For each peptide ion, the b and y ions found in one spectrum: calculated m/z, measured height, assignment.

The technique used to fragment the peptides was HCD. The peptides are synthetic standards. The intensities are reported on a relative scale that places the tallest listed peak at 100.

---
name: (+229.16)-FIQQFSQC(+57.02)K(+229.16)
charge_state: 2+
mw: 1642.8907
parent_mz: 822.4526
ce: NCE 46
moz: [376.276, 377.239, 490.323, 536.306, 618.381, 664.365, 746.440, 751.397, 893.508, 898.465]
intensity: [14, 100, 32, 14, 24, 3, 9, 6, 2, 2]
ann: ["y1", "b1", "b2", "y2", "b3", "y3", "b4", "y4", "b5", "y5"]

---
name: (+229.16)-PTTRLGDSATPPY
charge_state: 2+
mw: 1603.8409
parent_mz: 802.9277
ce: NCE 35
moz: [182.081, 279.134, 376.187, 428.271, 477.234, 485.780, 529.296, 564.814, 615.338, 663.864, 685.419, 712.391, 970.552, 1057.584, 1128.621, 1229.669]
intensity: [1, 63, 100, 2, 2, 30, 8, 8, 20, 10, 2, 4, 21, 4, 7, 29]
ann: ["y1", "y2", "y3", "b2", "y4", "b7^2+", "b8^2+", "b9^2+", "b10^2+", "b11^2+", "b4", "b12^2+", "b7", "b8", "b9", "b10"]

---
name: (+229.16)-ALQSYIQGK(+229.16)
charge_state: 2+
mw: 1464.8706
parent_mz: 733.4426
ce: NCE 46
moz: [301.207, 376.276, 414.291, 433.297, 542.350, 561.356, 629.382, 674.440, 792.445, 924.535]
intensity: [100, 26, 46, 24, 44, 14, 34, 5, 10, 2]
ann: ["b1", "y1", "b2", "y2", "b3", "y3", "b4", "y4", "b5", "y6"]

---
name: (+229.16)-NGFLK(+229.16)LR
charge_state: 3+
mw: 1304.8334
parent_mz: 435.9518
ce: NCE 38
moz: [175.119, 288.203, 323.234, 344.213, 379.776, 401.235, 453.310, 481.821, 509.826, 548.303, 645.461, 661.387, 758.545, 962.635]
intensity: [90, 9, 3, 14, 6, 41, 3, 15, 100, 47, 3, 15, 2, 3]
ann: ["y1", "y2", "y3^2+", "b1", "y4^2+", "b2", "y5^2+", "y6^2+", "b5^2+", "b3", "y3", "b4", "y4", "y6"]